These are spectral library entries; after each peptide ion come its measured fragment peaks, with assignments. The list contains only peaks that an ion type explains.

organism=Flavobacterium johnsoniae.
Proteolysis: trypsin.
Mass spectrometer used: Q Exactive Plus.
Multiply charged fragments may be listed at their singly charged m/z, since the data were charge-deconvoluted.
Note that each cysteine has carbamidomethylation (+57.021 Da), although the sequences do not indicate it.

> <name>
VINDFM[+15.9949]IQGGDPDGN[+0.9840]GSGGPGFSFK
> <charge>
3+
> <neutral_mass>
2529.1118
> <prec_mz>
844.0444
#Product m/z, I, annotation
185.165, 236, a2
230.077, 169, internal GGD
294.180, 126, y2
358.136, 115, internal QGGD
381.211, 366, y3
385.135, 151, internal GDPD
410.137, 107, internal DFM[+15.9949]
442.158, 101, internal PDGN[+0.9840]G
442.226, 126, b4
524.181, 189, internal NDFM[+15.9949]
589.292, 122, b5
682.349, 455, y6
736.339, 201, b6
739.376, 391, y7
796.398, 778, y8
849.423, 141, b7
883.430, 162, y9
940.453, 857, y10
977.492, 186, b8
1055.490, 171, y11
1112.498, 310, y12
1227.538, 120, y13
1306.569, 306, y14-18
1324.574, 1000, y14
Match confidence: confident